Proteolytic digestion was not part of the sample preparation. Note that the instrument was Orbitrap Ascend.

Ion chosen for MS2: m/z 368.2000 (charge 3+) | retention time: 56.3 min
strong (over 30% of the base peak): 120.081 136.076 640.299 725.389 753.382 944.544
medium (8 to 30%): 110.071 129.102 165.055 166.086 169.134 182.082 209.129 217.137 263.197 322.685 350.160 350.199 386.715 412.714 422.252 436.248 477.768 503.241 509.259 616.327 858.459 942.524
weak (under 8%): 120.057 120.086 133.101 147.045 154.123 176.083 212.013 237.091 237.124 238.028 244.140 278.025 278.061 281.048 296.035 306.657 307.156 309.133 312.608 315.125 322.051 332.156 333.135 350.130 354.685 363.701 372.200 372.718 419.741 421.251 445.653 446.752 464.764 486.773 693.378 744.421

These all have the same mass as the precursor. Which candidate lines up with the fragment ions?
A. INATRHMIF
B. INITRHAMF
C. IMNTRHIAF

Pick C, IMNTRHIAF. The number of matched b and y ions is 3 for A, 1 for B and 8 for C.

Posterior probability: 99%
Matched peaks: imm(H) (110.071); imm(F) (120.081); y1 (166.086); a2 (217.137); y2 (237.124); y4(2+) (244.140); y6-H2O(2+) (363.701); int NTR (372.200); y6(2+) (372.718); int MNTR (503.241); int NTRH (509.259); b5 (616.327); a6 (725.389); y6 (744.421); b6 (753.382); y7 (858.459)